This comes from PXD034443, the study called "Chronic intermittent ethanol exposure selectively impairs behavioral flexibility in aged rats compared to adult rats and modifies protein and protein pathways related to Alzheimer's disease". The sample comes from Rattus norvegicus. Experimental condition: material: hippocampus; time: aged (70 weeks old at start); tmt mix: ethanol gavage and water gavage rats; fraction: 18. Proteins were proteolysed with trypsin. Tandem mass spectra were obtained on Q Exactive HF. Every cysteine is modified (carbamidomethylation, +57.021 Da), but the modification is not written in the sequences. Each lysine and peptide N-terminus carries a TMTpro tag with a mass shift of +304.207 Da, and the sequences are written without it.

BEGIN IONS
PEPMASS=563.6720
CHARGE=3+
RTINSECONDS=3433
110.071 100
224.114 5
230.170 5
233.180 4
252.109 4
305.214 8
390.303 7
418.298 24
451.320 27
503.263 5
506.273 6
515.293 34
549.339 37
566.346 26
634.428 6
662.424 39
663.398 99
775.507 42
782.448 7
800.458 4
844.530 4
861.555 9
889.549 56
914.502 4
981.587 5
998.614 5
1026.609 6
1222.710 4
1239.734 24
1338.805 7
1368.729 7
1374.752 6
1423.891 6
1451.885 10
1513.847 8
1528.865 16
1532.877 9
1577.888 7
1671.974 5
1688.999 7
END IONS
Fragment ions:
imm H: 110.071
y3: 663.398
b5: 889.549
b4: 775.507
b3: 662.424
b2: 549.339
y1: 451.320
y2: 566.346
b1: 418.298
a5: 861.555
whole tag: 305.214
y4-18: 782.448
a1: 390.303
prec: 1688.999
b6: 1026.609
a3: 634.428
internal NH-28: 224.114
a6: 998.614
y4: 800.458
y5: 914.502
internal NH: 252.109
Rank 1: IMLLNHPDK (low, 50%); else IMILNHPDK (low, 50%)
I/L variants: identical fragment masses.